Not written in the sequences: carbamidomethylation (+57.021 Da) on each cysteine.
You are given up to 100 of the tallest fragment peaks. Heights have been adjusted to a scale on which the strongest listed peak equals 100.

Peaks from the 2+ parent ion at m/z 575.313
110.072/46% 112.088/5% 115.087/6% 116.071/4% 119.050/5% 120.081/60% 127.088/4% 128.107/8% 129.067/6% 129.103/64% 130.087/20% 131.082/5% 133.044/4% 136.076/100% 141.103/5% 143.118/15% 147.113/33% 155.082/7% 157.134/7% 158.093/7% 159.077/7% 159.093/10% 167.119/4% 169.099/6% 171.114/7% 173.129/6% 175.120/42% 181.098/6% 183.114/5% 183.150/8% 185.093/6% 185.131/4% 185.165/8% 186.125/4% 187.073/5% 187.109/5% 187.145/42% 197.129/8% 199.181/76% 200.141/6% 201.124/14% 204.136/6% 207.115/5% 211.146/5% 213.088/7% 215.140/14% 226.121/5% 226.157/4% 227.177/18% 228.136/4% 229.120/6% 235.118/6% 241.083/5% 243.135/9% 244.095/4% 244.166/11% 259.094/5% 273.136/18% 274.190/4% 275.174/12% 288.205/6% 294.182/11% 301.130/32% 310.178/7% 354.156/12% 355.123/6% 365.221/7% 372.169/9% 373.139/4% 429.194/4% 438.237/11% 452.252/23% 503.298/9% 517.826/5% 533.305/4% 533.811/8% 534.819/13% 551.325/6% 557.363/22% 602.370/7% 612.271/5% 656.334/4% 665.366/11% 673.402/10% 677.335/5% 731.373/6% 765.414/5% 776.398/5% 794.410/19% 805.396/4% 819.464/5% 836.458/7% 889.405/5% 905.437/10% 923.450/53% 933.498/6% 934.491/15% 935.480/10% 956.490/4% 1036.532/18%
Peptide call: LLEENVSAFK (secure)
PTMs: none
Formula: C52H84N12O17
Calculated mass: 1148.6077 Da
Explained intensity: 35%
Protein match: Structural maintenance of chromosomes protein 4 (SMC4, Q9NTJ3)
Position in protein: 858-867
Measured neutral mass: 1148.611 Da
Peaks accounted for: {"imm F": 120.081, "y1-H2O": 129.103, "y1-NH3": 130.087, "y1": 147.113, "a2": 199.181, "b2": 227.177, "y2": 294.182, "y3": 365.221, "internal-EEN": 373.139, "y4": 452.252, "y5-H2O": 533.305, "y5": 551.325, "y6": 665.366, "y7-H2O": 776.398, "y7": 794.410, "y8-H2O": 905.437, "y8": 923.450, "y9": 1036.532}

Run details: The origin of the sample is Homo sapiens. Experimental condition: material: integrin adhesion complexes from keratinocytes; time: 72 h culture; extract: DTBP-crosslinked integrin adhesion complex isolation, in-gel trypsin digestion. The digestion used trypsin. Instrument = Q Exactive HF.